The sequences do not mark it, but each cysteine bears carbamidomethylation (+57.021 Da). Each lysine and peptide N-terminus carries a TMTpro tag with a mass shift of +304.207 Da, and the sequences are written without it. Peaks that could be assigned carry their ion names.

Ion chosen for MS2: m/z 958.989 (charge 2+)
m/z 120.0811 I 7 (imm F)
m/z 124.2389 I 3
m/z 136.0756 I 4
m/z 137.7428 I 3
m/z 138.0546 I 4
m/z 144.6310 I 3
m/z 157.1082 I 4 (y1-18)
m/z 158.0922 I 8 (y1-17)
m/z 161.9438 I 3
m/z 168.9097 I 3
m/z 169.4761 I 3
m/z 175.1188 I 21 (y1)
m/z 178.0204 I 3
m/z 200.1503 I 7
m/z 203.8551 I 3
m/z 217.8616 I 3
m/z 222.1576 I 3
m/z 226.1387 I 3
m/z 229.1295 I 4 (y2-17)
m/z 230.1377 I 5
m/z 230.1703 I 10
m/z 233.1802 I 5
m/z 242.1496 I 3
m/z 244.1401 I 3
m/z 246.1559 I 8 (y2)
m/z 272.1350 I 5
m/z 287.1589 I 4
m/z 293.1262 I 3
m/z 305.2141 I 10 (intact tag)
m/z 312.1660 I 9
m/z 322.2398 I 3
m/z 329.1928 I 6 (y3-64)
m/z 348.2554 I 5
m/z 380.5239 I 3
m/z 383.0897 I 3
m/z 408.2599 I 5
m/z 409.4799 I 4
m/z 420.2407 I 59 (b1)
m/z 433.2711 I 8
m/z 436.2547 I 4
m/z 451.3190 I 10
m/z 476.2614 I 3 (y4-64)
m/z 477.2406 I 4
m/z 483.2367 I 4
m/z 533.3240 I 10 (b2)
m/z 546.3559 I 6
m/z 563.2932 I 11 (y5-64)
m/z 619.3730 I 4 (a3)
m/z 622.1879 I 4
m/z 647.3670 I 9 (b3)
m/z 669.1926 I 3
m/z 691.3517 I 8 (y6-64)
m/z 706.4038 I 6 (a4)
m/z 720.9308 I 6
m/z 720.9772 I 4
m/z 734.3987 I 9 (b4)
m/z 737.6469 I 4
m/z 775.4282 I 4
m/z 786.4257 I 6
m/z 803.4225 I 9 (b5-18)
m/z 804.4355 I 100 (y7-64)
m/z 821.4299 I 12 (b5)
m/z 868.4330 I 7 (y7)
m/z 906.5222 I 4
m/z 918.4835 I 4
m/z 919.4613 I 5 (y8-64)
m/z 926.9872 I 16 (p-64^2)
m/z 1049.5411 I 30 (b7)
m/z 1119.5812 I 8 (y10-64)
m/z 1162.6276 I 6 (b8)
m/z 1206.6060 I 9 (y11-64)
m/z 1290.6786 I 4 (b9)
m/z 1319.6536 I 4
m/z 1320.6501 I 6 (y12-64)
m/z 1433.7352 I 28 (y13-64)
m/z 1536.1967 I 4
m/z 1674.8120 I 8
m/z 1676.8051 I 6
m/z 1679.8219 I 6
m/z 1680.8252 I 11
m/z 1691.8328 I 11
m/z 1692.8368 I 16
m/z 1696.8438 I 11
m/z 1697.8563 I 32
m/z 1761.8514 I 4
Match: DLNSSIDLQSFM(+15.99)AR
How sure: firm, 99%
Calculated monoisotopic mass: 1915.9634 Da
Cleavages seen: 10 of 13
Taxon: Rattus norvegicus
Measured neutral mass: 1915.963 Da
Order not fixed by the main ion series: I6-D7, S10-M12

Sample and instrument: Taxonomy: Rattus norvegicus. Brain proteomes of two parental rat strains and 29 HXB/BXH recombinant inbred strains were profiled by TMT-based proteomics to map genetic regulation of protein expression. Runs are fractions of pooled TMT-labelled samples, so individual strains are mixed within each run. Conditions of this sample: material: whole brain. Cleaved with trypsin. For these measurements the instrument was Orbitrap Fusion and fragmentation was done by HCD.